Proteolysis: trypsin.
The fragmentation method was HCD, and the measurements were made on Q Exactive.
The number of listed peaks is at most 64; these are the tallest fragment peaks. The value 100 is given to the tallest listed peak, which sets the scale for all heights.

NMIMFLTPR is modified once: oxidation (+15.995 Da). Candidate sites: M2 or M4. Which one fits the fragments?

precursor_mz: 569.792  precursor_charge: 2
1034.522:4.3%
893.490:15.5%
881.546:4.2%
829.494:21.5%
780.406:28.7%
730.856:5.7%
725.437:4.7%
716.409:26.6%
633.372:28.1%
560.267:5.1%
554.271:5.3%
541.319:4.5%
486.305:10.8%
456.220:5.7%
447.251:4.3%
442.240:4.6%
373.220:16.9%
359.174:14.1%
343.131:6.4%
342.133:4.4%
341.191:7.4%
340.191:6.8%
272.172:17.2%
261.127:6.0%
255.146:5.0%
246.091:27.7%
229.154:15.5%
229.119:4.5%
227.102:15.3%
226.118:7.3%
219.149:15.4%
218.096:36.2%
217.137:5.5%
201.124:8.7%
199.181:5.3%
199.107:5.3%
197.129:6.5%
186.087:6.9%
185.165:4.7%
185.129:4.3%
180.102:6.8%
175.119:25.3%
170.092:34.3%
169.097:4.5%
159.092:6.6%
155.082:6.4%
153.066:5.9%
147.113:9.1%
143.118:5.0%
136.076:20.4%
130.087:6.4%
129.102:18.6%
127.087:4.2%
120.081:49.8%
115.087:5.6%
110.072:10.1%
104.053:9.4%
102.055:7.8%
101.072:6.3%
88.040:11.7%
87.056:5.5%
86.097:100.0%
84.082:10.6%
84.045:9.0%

The modification resides on M4; written in full, NMIM[+15.9949]FLTPR. Modification at M4 explains b2 at 246.091, y6 at 780.406 and y7 at 893.490; modification at M2 does not.

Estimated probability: 0.99
Ions assigned: 175.119 [y1] | 272.172 [y2] | 373.220 [y3] | 486.305 [y4] | 633.372 [y5] | 780.406 [y6] | 893.490 [y7] | 447.251 [y7++] | 246.091 [b2] | 359.174 [b3] | 255.146 [y2-NH3] | 716.409 [y6-CH4SO] | 829.494 [y7-CH4SO] | 87.056 [a1] | 218.096 [a2] | 199.107 [int TP] | 261.127 [int IM[+15.9949]] | 86.097 [imm L/I] | 104.053 [imm M] | 120.081 [imm F]